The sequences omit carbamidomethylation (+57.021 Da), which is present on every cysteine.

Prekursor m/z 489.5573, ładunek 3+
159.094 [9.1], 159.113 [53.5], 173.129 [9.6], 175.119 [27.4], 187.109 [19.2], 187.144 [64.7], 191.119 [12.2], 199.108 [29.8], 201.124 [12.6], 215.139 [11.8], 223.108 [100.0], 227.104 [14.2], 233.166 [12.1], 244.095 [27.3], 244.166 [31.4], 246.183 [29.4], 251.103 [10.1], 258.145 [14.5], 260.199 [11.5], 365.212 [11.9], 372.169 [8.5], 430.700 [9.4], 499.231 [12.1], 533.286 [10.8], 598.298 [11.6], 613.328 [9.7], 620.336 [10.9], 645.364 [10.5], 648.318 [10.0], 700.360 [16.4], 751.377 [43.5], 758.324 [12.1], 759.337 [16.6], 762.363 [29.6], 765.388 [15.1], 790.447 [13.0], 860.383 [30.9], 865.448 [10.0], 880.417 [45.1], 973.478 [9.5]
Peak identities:
y1 175.119
a2 223.108
b2 251.103
y7(2+) 430.700
y5 613.328
y6 700.360
y7 860.383
y8 973.478
Sequence: SYDQICSGHLMR
How sure: 99%
Close rivals: none in contention
Chemical formula: C60H95N19O20S2
Calculated mass: 1465.6442 Da
Precursor error: +4.0 ppm
Share of listed intensity explained: 25%

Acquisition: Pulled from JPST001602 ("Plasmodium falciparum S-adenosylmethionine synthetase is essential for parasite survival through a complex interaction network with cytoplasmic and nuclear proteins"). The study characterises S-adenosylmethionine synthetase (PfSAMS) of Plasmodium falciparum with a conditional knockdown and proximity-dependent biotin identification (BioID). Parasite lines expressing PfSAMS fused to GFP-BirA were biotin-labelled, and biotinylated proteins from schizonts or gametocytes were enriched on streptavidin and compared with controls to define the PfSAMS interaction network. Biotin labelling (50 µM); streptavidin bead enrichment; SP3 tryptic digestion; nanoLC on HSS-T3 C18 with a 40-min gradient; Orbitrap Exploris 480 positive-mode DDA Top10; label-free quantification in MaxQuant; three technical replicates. Experimental condition: organism: Plasmodium falciparum; strain: NF54; extract: streptavidin pull-down of biotinylated proteins; method: nanoLC-MS/MS Orbitrap Exploris 480 DDA positive mode. The proteins had been digested by trypsin. Fragmented using HCD.